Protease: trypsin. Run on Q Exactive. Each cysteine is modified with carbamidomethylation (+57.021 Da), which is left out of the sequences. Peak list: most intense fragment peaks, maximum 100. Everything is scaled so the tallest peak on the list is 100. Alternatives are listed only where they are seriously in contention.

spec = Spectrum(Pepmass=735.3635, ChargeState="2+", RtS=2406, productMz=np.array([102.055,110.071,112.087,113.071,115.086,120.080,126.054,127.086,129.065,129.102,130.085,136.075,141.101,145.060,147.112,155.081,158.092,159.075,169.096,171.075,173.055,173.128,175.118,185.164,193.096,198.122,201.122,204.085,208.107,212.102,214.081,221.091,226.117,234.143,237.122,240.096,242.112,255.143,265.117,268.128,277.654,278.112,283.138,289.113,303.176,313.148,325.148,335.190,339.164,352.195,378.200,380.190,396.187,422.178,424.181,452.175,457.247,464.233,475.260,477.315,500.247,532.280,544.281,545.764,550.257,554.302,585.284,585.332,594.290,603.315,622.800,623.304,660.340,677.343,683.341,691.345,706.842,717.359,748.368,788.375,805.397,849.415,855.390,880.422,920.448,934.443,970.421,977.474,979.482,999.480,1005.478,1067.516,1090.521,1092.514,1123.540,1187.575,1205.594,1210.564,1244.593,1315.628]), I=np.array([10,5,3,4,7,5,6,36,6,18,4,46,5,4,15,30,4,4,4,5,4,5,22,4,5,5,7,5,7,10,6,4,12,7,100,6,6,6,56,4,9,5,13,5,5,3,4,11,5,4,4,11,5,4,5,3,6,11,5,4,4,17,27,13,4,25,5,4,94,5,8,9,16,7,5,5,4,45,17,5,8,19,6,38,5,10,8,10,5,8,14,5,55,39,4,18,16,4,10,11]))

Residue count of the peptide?
Peptide length = 13 residues.

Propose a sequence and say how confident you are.
TYLSAEQNVETSK (prob. 90%)

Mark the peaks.
- 102.055: imm E
- 129.102: y1-18
- 130.085: y1-17
- 136.075: imm Y
- 147.112: y1
- 234.143: y2
- 237.122: a2
- 265.117: b2
- 335.190: y3
- 378.200: b3
- 464.233: y4
- 594.290: y11-18^2
- 677.343: y6
- 788.375: y7-17
- 805.397: y7
- 934.443: y8
- 1005.478: y9
- 1092.514: y10
- 1187.575: y11-18
- 1205.594: y11